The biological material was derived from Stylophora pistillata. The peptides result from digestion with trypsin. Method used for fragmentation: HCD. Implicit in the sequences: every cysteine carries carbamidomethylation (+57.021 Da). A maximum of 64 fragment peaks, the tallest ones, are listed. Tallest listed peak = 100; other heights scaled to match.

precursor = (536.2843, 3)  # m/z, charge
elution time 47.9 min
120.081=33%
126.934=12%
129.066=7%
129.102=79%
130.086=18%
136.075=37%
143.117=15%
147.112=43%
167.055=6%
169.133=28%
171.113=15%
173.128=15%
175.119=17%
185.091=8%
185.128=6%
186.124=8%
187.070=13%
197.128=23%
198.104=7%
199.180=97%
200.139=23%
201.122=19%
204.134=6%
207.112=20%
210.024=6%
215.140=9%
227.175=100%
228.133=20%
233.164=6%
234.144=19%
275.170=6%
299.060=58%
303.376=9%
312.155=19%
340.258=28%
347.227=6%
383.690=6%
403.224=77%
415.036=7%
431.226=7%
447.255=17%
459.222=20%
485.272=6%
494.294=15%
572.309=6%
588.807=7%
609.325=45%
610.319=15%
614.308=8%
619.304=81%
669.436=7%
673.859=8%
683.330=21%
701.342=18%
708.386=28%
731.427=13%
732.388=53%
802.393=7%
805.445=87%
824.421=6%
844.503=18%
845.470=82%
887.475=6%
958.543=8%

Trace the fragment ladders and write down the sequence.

A precursor at m/z 536.2843 with charge 3+ means a neutral mass of 1605.831 Da.

y ions in order from the C-terminus, measured from water plus a proton (19.018):
y1 147.112: +128.094 = K
y2 234.144: +87.032 = S
y3 347.227: +113.083 = L/I
y4 494.294: +147.067 = F
y5 609.325: +115.031 = D
y6 708.386: +99.061 = V
y7 805.445: +97.059 = P
Remainder from the last y ion to MH+: 801.39 = unidentified residues

b series, N-terminal end first, starting from the mass of a proton (1.007):
b2 171.113: +170.106 = perhaps A + V, or G + L/I (order unknown)
b 485.272: +314.159 = perhaps K + W (order unknown)
b 614.308: +129.036 = E
b 701.342: +87.034 = S
b 802.393: +101.051 = T

The steps fix [170.106 Da][314.159 Da]ESTPVDFLSK, where a mass stands for residues that they leave open. Mass does not tell L from I, so L stands for either.

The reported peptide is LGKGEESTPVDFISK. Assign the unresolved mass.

The gap of 170.106 is LG, calculated 170.106.
The gap of 314.159 is KGE, calculated 314.159.
Its calculated mass is 1605.825 Da, and the precursor gives 1605.831.

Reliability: 0.99
What each peak is: 147.112 [y1], 234.144 [y2], 347.227 [y3], 494.294 [y4], 609.325 [y5], 708.386 [y6], 805.445 [y7], 403.224 [y7++], 171.113 [b2], 485.272 [b5], 614.308 [b6], 701.342 [b7], 802.393 [b8], 129.102 [y1-H2O], 130.086 [y1-NH3], 683.330 [b7-H2O], 143.117 [a2], 312.155 [int PVD], 459.222 [int PVDF], 572.309 [int PVDFI], 120.081 [imm. F]